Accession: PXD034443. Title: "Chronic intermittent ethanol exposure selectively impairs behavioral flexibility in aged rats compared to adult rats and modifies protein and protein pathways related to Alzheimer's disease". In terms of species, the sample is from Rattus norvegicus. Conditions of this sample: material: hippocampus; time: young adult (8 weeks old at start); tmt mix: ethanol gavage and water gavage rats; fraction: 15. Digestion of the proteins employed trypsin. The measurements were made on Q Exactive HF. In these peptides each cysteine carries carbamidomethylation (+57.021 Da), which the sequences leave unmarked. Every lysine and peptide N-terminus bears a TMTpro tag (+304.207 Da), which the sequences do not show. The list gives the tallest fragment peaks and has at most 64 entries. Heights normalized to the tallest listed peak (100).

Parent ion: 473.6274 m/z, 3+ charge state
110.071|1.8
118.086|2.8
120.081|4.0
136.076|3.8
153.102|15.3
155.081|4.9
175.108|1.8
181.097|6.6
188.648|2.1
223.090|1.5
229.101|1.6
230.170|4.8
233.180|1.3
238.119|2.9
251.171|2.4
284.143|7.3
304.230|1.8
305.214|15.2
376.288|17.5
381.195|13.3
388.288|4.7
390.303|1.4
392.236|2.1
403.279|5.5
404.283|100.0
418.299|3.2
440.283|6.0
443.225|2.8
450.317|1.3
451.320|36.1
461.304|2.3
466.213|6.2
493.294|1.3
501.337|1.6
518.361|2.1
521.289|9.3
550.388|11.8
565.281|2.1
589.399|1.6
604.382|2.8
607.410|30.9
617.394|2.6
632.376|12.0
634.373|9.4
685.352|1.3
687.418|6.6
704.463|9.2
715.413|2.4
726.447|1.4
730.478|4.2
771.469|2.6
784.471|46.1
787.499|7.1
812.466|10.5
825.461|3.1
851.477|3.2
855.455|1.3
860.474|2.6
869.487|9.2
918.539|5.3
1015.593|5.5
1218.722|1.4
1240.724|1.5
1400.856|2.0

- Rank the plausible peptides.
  {"VPMT(-18.01)PGVK": 0.90}

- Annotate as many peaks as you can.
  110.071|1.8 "unknown"
118.086|2.8 "unknown"
120.081|4.0 "unknown"
136.076|3.8 "unknown"
153.102|15.3 "T(-18.01)P-CO internal"
155.081|4.9 "PG internal"
175.108|1.8 "unknown"
181.097|6.6 "T(-18.01)P internal"
188.648|2.1 "unknown"
223.090|1.5 "unknown"
229.101|1.6 "PM internal"
230.170|4.8 "unknown"
233.180|1.3 "unknown"
238.119|2.9 "T(-18.01)PG internal"
251.171|2.4 "unknown"
284.143|7.3 "unknown"
304.230|1.8 "unknown"
305.214|15.2 "cleaved tag"
376.288|17.5 "a(1)"
381.195|13.3 "unknown"
388.288|4.7 "unknown"
390.303|1.4 "unknown"
392.236|2.1 "unknown"
403.279|5.5 "unknown"
404.283|100.0 "b(1)"
418.299|3.2 "unknown"
440.283|6.0 "unknown"
443.225|2.8 "unknown"
450.317|1.3 "unknown"
451.320|36.1 "y(1)"
461.304|2.3 "unknown"
466.213|6.2 "PMT(-18.01)PG internal"
493.294|1.3 "unknown"
501.337|1.6 "b(2)"
518.361|2.1 "unknown"
521.289|9.3 "unknown"
550.388|11.8 "y(2)"
565.281|2.1 "PMT(-18.01)PGV internal"
589.399|1.6 "y(3)-H2O"
604.382|2.8 "a(3)"
607.410|30.9 "y(3)"
617.394|2.6 "unknown"
632.376|12.0 "b(3)"
634.373|9.4 "unknown"
685.352|1.3 "unknown"
687.418|6.6 "a(4)"
704.463|9.2 "y(4)"
715.413|2.4 "b(4)"
726.447|1.4 "unknown"
730.478|4.2 "unknown"
771.469|2.6 "unknown"
784.471|46.1 "a(5)"
787.499|7.1 "y(5)"
812.466|10.5 "b(5)"
825.461|3.1 "unknown"
851.477|3.2 "b(6)-H2O"
855.455|1.3 "unknown"
860.474|2.6 "unknown"
869.487|9.2 "b(6)"
918.539|5.3 "y(6)"
1015.593|5.5 "y(7)"
1218.722|1.4 "unknown"
1240.724|1.5 "unknown"
1400.856|2.0 "unknown"

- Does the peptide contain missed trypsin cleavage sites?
  No missed cleavages.

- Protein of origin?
  Sarcoplasmic/endoplasmic reticulum calcium ATPase 2 (Atp2a2, P11507), residues 534 to 541; number of other genes with the same peptide: 1.